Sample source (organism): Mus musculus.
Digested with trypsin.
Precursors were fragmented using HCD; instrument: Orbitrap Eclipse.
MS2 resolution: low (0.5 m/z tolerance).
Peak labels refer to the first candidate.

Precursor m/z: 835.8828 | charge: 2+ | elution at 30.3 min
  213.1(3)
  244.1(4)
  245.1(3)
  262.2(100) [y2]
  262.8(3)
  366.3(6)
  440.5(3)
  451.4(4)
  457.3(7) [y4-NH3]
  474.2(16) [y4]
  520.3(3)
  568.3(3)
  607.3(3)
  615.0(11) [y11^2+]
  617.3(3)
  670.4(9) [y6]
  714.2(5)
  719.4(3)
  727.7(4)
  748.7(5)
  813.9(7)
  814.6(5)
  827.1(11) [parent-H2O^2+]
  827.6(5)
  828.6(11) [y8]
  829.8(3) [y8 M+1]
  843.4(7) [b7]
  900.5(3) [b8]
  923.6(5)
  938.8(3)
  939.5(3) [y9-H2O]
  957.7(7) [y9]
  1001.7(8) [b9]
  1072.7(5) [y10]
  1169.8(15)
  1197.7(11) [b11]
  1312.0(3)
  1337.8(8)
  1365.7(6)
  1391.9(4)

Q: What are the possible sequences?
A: [+42.0106]-SSPERDEGTPVPDSR
Assignment confidence: confident, 99%
Other contenders: none

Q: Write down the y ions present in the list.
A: y2, y4, y6, y8, y9, y10 and y11.

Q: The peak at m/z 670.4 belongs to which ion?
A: m/z 670.4 is y6: the last 6 residues (PVPDSR), charge 1+.